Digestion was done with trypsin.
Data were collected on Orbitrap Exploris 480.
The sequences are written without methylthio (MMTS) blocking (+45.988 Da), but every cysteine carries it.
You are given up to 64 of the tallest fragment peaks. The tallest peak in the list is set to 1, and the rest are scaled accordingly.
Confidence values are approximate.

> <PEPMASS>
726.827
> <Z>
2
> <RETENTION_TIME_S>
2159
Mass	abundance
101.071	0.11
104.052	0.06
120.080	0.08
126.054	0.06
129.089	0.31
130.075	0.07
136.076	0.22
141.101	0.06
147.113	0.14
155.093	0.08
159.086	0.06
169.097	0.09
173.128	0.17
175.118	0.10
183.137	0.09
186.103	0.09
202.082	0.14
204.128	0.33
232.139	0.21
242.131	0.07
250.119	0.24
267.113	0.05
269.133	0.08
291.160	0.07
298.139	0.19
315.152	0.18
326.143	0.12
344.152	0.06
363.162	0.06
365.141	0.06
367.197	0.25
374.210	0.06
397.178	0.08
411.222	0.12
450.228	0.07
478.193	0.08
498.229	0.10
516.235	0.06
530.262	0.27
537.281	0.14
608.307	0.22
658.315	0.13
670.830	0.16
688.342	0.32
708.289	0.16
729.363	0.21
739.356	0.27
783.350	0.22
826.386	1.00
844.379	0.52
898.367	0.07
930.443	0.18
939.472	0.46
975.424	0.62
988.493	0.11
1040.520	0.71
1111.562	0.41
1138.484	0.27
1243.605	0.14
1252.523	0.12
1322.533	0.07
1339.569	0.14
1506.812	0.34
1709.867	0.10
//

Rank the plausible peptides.
LSNYMDAQYYGK, 0.99

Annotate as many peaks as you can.
ion	m/z
immonium Q	101.071
immonium M	104.052
immonium Y	136.076
y1	147.113
a2	173.128
b3-NH3	298.139
y3	367.197
internal DAQY	478.193
y4	530.262
y5	658.315
y6	729.363
y7-H2O	826.386
y7	844.379
y8	975.424
y9	1138.484
y10	1252.523
y11-NH3	1322.533
y11	1339.569
Apparently also in the isolation window: IPAEINQPNWSGK (2+, m/z 727.37): b4 411.222, y6 688.342, y8 930.443, y11 1243.605